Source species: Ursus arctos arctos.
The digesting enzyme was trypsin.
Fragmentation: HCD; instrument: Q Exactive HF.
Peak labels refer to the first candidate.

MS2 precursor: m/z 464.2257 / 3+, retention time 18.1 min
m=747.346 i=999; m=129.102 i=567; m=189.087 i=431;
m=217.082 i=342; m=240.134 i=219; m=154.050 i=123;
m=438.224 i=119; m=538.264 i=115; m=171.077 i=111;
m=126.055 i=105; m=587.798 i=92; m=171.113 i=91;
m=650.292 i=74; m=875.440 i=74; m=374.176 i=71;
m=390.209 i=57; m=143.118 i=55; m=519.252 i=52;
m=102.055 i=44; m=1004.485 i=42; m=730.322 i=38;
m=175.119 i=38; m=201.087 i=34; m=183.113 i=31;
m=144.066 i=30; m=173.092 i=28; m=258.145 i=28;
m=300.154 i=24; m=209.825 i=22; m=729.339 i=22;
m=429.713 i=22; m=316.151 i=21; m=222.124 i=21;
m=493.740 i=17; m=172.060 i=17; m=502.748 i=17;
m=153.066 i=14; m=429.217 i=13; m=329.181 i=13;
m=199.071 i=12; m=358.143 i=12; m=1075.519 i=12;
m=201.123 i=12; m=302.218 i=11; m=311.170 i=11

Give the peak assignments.
175.119 y1 | 390.209 y3 | 519.252 y4 | 650.292 y5 | 747.346 y6 | 374.176 y6++ | 875.440 y7 | 438.224 y7++ | 1004.485 y8 | 502.748 y8++ | 1075.519 y9 | 538.264 y9++ | 587.798 y10++ | 217.082 b2 | 316.151 b3 | 729.339 y6-H2O | 730.322 y6-NH3 | 429.217 y7-H2O++ | 429.713 y7-NH3++ | 493.740 y8-H2O++ | 199.071 b2-H2O | 189.087 a2 | 143.118 int VA-CO | 171.113 int VA | 173.092 int AE-CO | 201.087 int AE | 240.134 int EK-H2O | 258.145 int EK | 300.154 int EVA | 311.170 int AEK-H2O | 329.181 int AEK | 358.143 int PME | 102.055 immonium E

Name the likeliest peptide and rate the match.
SEVAEKPMETNR
Certainty: 99%